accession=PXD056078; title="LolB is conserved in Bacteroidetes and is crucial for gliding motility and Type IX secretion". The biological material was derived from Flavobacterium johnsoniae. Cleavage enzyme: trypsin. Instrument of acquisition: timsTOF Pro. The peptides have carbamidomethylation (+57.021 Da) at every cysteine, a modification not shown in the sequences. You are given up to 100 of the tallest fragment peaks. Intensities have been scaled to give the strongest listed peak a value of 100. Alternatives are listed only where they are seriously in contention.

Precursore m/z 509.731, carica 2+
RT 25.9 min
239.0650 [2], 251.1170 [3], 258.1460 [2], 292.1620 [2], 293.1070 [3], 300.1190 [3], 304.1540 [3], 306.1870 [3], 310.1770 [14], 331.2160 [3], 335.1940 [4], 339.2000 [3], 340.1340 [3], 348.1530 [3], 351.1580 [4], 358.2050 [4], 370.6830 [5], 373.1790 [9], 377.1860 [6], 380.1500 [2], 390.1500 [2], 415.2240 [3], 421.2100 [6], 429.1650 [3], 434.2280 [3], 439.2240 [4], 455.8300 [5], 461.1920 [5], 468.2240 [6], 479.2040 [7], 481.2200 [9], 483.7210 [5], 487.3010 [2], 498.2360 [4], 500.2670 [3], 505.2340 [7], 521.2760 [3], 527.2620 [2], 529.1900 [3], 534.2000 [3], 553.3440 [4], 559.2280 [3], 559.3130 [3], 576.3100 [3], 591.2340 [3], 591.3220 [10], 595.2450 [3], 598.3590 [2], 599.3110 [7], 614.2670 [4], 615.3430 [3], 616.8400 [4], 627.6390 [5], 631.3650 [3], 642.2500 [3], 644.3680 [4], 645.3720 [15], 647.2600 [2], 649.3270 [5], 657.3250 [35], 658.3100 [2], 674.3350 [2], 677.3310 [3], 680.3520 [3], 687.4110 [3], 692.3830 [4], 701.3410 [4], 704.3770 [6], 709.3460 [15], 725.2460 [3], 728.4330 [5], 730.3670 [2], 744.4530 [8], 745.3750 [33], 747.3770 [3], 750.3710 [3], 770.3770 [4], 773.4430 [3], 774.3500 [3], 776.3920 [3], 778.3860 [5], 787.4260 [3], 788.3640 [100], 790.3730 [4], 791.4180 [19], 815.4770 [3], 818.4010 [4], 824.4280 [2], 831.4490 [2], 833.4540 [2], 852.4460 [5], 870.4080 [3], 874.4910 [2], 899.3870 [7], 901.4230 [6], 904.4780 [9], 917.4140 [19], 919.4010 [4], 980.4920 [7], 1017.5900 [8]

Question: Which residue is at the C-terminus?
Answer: K, lysine.

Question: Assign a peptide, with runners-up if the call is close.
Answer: TEMFAEYK (very strong)

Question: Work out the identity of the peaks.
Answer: 788.3640 is y6; 657.3250 is y5; 917.4140 is y7; 310.1770 is y2; 899.3870 is y7-18; 421.2100 is y3-18; 439.2240 is y3

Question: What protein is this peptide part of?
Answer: DNA polymerase I (polA, A5FJH6), residues 71 to 78.

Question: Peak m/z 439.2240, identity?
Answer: You are looking at y3 at m/z 439.2240, which corresponds to the last 3 residues (EYK), charge 1+.

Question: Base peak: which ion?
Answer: m/z 788.3640 is identified as y6, representing the last 6 residues (MFAEYK), charge 1+.

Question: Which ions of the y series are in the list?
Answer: y2, y3, y5, y6 and y7.